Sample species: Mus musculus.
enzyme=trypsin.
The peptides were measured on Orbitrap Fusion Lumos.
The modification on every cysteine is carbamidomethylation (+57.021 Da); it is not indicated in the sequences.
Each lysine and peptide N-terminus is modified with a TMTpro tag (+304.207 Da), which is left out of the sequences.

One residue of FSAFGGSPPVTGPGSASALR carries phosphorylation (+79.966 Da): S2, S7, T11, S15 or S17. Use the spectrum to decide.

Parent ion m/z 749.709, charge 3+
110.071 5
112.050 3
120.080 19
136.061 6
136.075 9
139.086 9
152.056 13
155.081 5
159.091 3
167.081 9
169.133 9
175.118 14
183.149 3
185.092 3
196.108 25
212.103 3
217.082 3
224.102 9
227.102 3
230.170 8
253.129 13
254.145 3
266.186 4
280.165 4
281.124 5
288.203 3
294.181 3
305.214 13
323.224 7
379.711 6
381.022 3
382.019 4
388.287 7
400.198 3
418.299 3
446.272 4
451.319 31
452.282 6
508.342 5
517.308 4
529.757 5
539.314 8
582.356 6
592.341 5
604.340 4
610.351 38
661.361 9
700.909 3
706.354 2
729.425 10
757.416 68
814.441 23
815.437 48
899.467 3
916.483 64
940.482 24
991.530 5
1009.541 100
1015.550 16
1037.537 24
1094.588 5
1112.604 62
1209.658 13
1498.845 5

Site: S7. Peptide: FSAFGGS[Phospho]PPVTGPGSASALR. Placement on S7 fits y10 at 916.483, y11 at 1015.550 and y12 at 1112.604; placement on T11 does not. Modification at S7 explains b3 at 610.351, b4 at 757.416 and b5 at 814.441; modification at S2 does not. The fragment evidence, y9 at 815.437, y10 at 916.483 and y12 at 1112.604, agrees with S7 but not with S15.

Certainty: almost certain
Explained peaks: 120.08 Imm-F; 155.08 internal GP; 175.12 y1; 212.10 internal GPG; 288.20 y2; 294.18 internal PPV; 305.21 cleaved tag; 379.71 y8^2; 446.27 y4; 452.28 b1; 517.31 y5; 539.31 b2; 582.36 a3; 592.34 b3-18; 604.34 y6; 610.35 b3; 661.36 y7; 729.43 a4; 757.42 b4; 814.44 b5; 815.44 y9; 916.48 y10; 940.48 b7-98; 1015.55 y11; 1037.54 b8-98; 1094.59 y12-18; 1112.60 y12; 1209.66 y13